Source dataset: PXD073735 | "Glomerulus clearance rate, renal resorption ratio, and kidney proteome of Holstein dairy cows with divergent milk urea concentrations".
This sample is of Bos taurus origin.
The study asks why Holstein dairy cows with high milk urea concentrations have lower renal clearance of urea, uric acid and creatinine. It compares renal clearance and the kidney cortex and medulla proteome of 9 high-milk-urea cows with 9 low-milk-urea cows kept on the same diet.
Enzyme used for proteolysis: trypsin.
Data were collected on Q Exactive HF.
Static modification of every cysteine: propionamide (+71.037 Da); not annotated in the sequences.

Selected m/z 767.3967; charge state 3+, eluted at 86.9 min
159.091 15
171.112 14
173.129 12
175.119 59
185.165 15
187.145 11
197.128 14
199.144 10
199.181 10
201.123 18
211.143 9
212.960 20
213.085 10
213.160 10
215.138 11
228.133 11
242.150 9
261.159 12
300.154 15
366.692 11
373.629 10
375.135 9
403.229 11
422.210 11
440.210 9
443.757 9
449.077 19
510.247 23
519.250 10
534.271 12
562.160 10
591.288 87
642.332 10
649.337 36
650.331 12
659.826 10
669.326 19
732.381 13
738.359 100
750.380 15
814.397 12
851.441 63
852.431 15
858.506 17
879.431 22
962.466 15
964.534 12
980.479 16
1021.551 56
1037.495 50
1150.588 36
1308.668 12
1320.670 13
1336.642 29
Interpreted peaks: y1 = 175.12, y3 = 403.23, y4 = 534.27, y5 = 591.29, y6 = 738.36, y7 = 851.44, y8 = 964.53, y9 = 1021.55, b4 = 422.21, b6 = 649.34, b7 = 750.38, b8 = 879.43, b9 = 980.48, b10 = 1037.50, b10^2 = 519.25, b11 = 1150.59, b13 = 1336.64, b7-H2O = 732.38, b7-H2O^2 = 366.69, b9-H2O = 962.47, b10-H2O^2 = 510.25, b13-H2O^2 = 659.83, internal GL = 171.11, internal IT-CO = 187.15, internal IT-H2O = 197.13, internal IT = 215.14, internal NI = 228.13, internal LF = 261.16, internal GLE = 300.15
Peptide: HQGVNITETGLEGLLFGMLDR (confidence 0.99)
Mods: none
Taxon: Bos taurus
Stretches of unproven order: H1-V4, N5-I6, L19-D20